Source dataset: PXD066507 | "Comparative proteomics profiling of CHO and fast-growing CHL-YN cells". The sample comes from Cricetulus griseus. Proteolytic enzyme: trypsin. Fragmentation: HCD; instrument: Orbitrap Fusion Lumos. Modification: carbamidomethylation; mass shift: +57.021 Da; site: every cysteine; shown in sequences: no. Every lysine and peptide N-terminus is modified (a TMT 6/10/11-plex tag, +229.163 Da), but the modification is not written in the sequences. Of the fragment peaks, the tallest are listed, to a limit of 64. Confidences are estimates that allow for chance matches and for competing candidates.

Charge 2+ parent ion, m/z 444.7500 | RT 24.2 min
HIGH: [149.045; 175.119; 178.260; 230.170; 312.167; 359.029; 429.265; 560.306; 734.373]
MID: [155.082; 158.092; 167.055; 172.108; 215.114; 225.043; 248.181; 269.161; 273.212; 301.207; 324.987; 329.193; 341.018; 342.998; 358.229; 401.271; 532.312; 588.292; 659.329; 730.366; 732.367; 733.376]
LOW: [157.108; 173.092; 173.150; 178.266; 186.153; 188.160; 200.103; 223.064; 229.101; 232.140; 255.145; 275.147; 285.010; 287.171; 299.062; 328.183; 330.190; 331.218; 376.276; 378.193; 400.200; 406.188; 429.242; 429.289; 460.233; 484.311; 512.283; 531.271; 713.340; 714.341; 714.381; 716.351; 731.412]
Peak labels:
y1 +R 175.119
y2 +G 232.140
y3 +P 329.193
y4 +M 460.233
y5 +A 531.271
y6 +G 588.292
b1 +A 301.207
b2 +G 358.229
b3 +A 429.265
b4 +M 560.306
b6 +PG 714.381
y1-H2O 157.108
y1-NH3 158.092
y2-NH3 215.114
y3-NH3 312.167
a1 273.212
a3 401.271
a4 532.312
intact tag 230.170
Likeliest peptide: AGAMPGR [firm, 99%]
Elemental formula: C34[13C]4H66N11[15N]O10S; Calculated mass: 887.4850 Da; Error: +0.5 ppm; Share of listed intensity explained: 44%; Bond coverage: 6 of 6; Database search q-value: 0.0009; Observed mass: 887.485 Da